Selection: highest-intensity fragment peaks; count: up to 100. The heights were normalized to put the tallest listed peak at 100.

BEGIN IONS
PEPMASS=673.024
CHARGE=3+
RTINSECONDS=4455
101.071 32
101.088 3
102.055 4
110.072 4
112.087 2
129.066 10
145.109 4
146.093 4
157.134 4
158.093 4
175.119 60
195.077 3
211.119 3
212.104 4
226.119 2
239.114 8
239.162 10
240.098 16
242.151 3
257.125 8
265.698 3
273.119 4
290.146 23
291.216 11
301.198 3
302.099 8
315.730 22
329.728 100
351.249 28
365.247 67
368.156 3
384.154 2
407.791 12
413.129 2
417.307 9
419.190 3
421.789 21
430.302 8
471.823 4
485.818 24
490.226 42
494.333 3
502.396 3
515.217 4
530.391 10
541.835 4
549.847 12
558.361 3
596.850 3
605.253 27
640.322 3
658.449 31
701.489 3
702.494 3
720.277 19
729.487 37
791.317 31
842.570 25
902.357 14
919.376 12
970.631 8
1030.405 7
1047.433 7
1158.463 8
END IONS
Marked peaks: y1 +R = 175.119; y2 +D = 290.146; y3 +E = 419.190; y4 +A = 490.226; y5 +D = 605.253; y6 +D = 720.277; y7 +A = 791.317; y8 +Q = 919.376; y9 +Q = 1047.433; b1 +[iTRAQ4plex]-K[iTRAQ4plex] = 417.307; b2 +I = 530.391; b2++ = 265.698; b3 +Q = 658.449; b3++ = 329.728; b4 +A = 729.487; b4++ = 365.247; b5 +L = 842.570; b5++ = 421.789; b6 +Q = 970.631; b6++ = 485.818; b7++ +Q = 549.847; y1-NH3 = 158.093; y2-NH3 = 273.119; y8-NH3 = 902.357; y9-NH3 = 1030.405; y9-H2O++ = 515.217; y10-NH3 = 1158.463; a2 = 502.396; a4 = 701.489; internal-IQ = 242.151; internal-QQ = 257.125; internal-ADD = 302.099; imm Q = 101.071; imm E = 102.055; imm R-NH3 = 112.087; cleaved tag = 145.109
Ranking:
* [iTRAQ4plex]-K[iTRAQ4plex]IQALQQQADDAEDR	99%
Explained intensity: 79%
Backbone bonds with an ion: 14 of 14
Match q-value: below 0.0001
From protein: Tropomyosin alpha-4 chain (Tpm4, Q6IRU2)
Protein's organism: Mus musculus
Neutral mass: 2016.050 Da
Stretches of unproven order: none

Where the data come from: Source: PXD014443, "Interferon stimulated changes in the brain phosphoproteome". The sample originates from Mus musculus. Recorded for this sample: material: primary astrocytes; extract: singly phosphorylated peptides; fraction: 2. Protein cleavage by trypsin. Run on Q Exactive.